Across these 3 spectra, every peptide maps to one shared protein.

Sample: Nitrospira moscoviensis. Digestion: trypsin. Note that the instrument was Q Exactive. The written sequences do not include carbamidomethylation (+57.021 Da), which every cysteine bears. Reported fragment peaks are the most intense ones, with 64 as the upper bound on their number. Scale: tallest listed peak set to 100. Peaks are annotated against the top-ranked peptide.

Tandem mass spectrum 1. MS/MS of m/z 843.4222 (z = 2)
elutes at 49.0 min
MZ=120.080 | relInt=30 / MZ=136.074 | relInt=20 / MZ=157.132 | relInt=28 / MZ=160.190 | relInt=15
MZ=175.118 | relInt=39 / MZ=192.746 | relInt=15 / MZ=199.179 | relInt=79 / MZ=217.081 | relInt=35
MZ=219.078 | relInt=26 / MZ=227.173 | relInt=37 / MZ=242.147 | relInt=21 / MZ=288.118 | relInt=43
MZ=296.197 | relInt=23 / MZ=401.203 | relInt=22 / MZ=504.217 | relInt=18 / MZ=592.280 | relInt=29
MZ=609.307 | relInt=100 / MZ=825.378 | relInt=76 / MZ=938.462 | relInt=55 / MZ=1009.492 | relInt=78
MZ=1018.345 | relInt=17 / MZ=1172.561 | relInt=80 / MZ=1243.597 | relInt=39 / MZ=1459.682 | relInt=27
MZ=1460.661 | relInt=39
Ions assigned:
175.118 y1 +R
609.307 y5
825.378 y7 +SE
938.462 y8 +L
1009.492 y9 +A
1172.561 y10 +Y
1243.597 y11 +A
1459.682 y13 +SE
227.173 b2 +LL
592.280 y5-17
296.197 b3-18
199.179 a2
217.081 SE internal
288.118 SEA internal
401.203 LSEA internal
136.074 immonium Y
Top hit: LLSEAYALSEPAHER
Certainty: 99%

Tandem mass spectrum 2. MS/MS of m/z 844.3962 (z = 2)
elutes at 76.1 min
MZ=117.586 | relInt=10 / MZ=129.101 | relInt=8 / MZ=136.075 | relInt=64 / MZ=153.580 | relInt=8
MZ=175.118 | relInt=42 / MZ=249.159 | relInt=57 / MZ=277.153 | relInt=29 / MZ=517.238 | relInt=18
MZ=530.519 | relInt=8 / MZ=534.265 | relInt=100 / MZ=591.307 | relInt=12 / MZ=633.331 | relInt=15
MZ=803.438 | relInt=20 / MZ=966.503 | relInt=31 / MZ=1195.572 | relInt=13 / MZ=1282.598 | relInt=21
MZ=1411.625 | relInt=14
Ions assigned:
175.118 y1 +R
534.265 y4 +PFD
633.331 y5 +V
803.438 y7 +GL
966.503 y8 +Y
1195.572 y11 +GGD
1282.598 y12 +S
1411.625 y13 +E
277.153 b2 +LY
517.238 y4-17
249.159 a2
136.075 immonium Y
Top hit: LYESGGDYGLVPFDR
Certainty: 99%

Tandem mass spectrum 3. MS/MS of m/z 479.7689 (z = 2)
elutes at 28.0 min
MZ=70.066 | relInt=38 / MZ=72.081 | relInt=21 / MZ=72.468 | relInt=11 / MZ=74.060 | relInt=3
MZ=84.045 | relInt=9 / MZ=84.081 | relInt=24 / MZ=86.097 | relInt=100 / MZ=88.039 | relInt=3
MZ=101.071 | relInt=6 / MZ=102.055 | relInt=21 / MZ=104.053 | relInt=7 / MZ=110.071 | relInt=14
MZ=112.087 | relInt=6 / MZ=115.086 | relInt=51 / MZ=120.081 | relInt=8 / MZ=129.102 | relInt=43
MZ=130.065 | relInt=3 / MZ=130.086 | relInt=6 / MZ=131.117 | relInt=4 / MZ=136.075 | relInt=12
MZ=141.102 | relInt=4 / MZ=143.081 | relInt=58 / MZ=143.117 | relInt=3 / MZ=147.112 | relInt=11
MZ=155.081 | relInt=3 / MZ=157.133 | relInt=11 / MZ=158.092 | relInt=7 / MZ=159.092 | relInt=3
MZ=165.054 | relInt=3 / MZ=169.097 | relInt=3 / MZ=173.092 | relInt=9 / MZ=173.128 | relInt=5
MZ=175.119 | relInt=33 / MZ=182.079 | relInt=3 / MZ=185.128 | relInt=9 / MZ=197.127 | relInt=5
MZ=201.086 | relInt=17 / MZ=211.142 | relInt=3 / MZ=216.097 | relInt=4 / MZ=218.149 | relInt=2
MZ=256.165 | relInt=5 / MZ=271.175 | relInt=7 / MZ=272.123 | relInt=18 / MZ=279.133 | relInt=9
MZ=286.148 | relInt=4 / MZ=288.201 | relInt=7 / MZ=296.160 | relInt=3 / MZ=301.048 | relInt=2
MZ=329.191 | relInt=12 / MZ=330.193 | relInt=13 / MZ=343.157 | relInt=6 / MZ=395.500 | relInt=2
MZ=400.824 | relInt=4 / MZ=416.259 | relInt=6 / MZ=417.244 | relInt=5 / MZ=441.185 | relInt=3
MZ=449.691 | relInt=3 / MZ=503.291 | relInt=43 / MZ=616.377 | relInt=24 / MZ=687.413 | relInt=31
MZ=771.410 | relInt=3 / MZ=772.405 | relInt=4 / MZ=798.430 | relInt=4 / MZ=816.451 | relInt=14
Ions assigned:
175.119 y1 +R
288.201 y2 +L
416.259 y3 +Q
503.291 y4 +S
616.377 y5 +L
687.413 y6 +A
816.451 y7 +E
143.081 b2 +AA
272.123 b3 +E
343.157 b4 +A
158.092 y1-17
271.175 y2-17
115.086 a2
157.133 AL-28 internal
173.092 AE-28 internal
185.128 AL internal
201.086 AE internal
216.097 SQ internal
84.045 immonium E-18
86.097 immonium L/I
101.071 immonium Q
102.055 immonium E
112.087 immonium R-17
Top hit: AAEALSQLR
Certainty: 99%

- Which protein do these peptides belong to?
  Uncharacterized protein (NITMOv2_0793, A0A0K2G8E1).

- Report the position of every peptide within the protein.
  AAEALSQLR (254-262), LLSEAYALSEPAHER (322-336), LYESGGDYGLVPFDR (340-354).

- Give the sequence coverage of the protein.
  The covered part amounts to 39 of 414 residues (9%).